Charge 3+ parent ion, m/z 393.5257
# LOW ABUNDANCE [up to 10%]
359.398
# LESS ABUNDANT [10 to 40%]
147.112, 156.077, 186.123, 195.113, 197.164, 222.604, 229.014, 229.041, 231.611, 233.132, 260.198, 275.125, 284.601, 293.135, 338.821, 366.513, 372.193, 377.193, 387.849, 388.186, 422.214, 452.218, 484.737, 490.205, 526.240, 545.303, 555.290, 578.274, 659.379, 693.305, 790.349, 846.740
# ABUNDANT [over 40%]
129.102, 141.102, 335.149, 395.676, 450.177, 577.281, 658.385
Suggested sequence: KM[+15.9949]LPDKDC[+57.0215]R 0.99
PTMs: oxidation on M2 and carbamidomethylation on C8 | Chemical formula: C47H83N15O16S2 | Calculated monoisotopic mass: 1177.5584 Da | Intensity explained: 32% | Bonds covered: 6 of 8 | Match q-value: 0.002 | Protein: Cofilin-1 (CFL1, P23528) | Protein positions: 73-81 | Peptide ends: one end was not made by the enzyme
Ion assignments:
335.149  y(2)+
395.676  y(6)++
450.177  y(3)+
790.349  y(6)+
578.274  y(4)+
452.218  y(7)++
693.305  y(5)+
372.193  b(3)-NH3+
388.186  precursor-NH3+++ M+1
195.113  b(3)++
387.849  precursor-NH3+++

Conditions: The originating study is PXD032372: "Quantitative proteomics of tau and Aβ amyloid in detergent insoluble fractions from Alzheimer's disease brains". Sample organism: Homo sapiens. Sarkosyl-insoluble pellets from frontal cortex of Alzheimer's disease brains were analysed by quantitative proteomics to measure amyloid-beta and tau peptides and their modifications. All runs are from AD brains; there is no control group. Digest: Lys-N. The measurements used Orbitrap Eclipse as the mass spectrometer and HCD for fragmentation.